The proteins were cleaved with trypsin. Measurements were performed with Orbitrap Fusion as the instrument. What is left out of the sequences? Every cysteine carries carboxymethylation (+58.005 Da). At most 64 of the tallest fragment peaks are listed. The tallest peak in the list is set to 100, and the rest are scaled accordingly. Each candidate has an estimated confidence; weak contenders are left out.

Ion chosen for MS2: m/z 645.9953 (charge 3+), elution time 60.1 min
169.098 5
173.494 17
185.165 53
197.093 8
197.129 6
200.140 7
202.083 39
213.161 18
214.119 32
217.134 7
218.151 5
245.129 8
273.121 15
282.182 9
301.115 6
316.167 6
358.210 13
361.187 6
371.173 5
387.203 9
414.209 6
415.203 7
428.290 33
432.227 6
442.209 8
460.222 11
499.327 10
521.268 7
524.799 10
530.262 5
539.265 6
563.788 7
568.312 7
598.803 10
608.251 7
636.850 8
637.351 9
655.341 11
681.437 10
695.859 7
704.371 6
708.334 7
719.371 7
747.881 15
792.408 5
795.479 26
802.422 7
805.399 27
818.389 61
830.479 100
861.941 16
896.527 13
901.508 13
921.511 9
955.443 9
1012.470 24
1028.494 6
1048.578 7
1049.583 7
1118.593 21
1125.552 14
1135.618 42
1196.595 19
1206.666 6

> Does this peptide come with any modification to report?
No reportable modification.

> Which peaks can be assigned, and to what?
{"608.251": "y(6)+", "818.389": "y(8)+ +PL", "955.443": "y(9)+ +H", "1012.470": "y(10)+ +G", "1125.552": "y(11)+ +L", "1196.595": "y(12)+ +A", "598.803": "y(12)++", "655.341": "y(13)++ +I", "719.371": "y(15)++ +GA", "747.881": "y(16)++ +G", "805.399": "y(17)++ +D", "861.941": "y(18)++ +I", "214.119": "b(2)+ +VN", "1118.593": "b(12)+", "197.093": "b(2)-NH3+", "792.408": "b(18)-NH3++", "273.121": "int(GASG)", "301.115": "int(DGGA)"}

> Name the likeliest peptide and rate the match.
VNIDGGAIALGHPLGASGCR 99%